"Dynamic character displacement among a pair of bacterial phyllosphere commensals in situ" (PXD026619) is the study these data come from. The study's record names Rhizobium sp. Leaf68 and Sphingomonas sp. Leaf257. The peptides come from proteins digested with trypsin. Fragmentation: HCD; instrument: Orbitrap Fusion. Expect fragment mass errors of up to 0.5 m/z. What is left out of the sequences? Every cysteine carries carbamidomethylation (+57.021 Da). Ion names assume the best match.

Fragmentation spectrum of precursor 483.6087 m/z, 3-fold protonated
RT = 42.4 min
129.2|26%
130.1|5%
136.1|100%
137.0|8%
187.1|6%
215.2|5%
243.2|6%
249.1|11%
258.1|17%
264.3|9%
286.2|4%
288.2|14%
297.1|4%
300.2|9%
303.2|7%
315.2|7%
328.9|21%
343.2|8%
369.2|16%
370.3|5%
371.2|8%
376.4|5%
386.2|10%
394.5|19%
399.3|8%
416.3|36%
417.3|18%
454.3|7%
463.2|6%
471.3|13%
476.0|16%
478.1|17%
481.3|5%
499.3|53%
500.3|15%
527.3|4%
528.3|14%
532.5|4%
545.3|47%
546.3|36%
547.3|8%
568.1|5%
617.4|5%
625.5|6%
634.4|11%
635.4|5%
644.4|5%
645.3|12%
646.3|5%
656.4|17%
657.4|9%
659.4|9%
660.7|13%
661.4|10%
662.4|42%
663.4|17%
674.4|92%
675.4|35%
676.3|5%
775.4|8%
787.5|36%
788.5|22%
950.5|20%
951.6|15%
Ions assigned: 303.2 [y2+], 416.3 [y3+], 545.3 [y4+], 674.4 [y5+], 787.5 [y6+], 394.5 [y6++], 950.5 [y7+], 476.0 [y7++], 532.5 [y8++], 568.1 [y9++], 625.5 [y10++], 315.2 [b3+], 386.2 [b4+], 499.3 [b5+], 662.4 [b6+], 775.4 [b7+], 129.2 [y1-H2O+], 286.2 [y2-NH3+], 399.3 [y3-NH3+], 527.3 [y4-H2O+], 528.3 [y4-NH3+], 656.4 [y5-H2O+], 297.1 [b3-H2O+], 369.2 [b4-NH3+], 481.3 [b5-H2O+], 644.4 [b6-H2O+], 645.3 [b6-NH3+], 471.3 [a5+], 136.1 [immonium Y], 370.3 [b4-NH3+ 13C], 500.3 [b5+ 13C], 646.3 [b6-NH3+ 13C], 663.4 [b6+ 13C], 675.4 [y5+ 13C], 788.5 [y6+ 13C], 951.6 [y7+ 13C]
Candidate: KADAIYLEEIRK 99%
PTMs: none
Chemical formula: C65H109N17O20
Calculated monoisotopic mass: 1447.8035 Da
Precursor error: +0.5 ppm
Explained intensity: 72%
Bond coverage: 9 of 11
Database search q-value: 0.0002
Precursor neutral mass: 1447.804 Da